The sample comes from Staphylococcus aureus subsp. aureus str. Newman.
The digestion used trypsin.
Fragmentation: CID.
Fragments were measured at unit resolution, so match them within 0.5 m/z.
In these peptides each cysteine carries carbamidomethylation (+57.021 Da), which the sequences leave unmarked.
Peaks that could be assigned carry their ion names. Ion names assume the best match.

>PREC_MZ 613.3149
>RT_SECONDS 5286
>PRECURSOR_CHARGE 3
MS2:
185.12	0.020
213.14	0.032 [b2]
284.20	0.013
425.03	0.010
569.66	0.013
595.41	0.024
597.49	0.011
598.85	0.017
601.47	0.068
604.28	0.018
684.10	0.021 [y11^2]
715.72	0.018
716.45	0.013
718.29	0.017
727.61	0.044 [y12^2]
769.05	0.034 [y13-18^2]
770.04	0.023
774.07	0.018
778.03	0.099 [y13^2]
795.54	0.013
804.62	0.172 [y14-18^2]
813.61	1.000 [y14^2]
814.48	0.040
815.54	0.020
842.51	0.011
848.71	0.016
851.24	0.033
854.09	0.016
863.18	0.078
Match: IVATSFDEIFDGK(+8)DHK(+8) (confident)
Modifications: a heavy SILAC label on K13 and a heavy SILAC label on K16 | Calculated mass: 1836.9229 Da | Error: -0.0 ppm | Bonds covered: 4 of 15 | Source protein: ATP-dependent 6-phosphofructokinase (pfkA, A6QHN3) | Order not shown by the fragments: I1-V2, F6-K16